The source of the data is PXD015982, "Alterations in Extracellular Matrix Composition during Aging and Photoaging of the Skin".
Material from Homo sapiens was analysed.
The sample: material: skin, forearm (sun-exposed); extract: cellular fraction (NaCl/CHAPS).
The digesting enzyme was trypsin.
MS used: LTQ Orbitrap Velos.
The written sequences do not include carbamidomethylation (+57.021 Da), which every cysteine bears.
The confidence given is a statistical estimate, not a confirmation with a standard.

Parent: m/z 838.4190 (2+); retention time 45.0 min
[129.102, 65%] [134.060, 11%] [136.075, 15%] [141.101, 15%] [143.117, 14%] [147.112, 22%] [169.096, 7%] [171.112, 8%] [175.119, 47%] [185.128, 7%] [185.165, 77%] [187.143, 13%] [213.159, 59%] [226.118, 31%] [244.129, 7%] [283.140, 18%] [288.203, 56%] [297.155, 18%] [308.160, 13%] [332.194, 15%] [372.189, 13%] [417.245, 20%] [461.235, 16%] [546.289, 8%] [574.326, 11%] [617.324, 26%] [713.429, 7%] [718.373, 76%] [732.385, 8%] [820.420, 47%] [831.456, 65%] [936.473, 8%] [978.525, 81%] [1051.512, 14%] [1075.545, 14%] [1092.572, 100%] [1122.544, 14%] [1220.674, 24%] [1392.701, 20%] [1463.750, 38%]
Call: GLSPAQADSQFLENAK (confidence 0.90)
Molecular formula: C72H114N20O26
Monoisotopic mass: 1674.8213 Da
Share of listed intensity explained: 17%
From protein: Band 4.1-like protein 2 (EPB41L2, O43491)
Location: 384-399
Neutral mass: 1674.823 Da
Order not shown by the fragments: G1-L2, S3-Q6, S9-F11, N14-A15
Fragment annotation: y1-H2O 129.102, a2 143.117, y1 147.112, b2 171.112, y3 332.194, y4 461.235, y5 574.326, y8 936.473, y9 1051.512, y10 1122.544
Looks chimeric with: VLAGDKNFITAEELR [z=2] - y1 175.119, b2 213.159, y2 288.203, y3 417.245, y4 546.289, y5 617.324, y6 718.373, y7 831.456, y8 978.525, y9 1092.572, y13 1463.750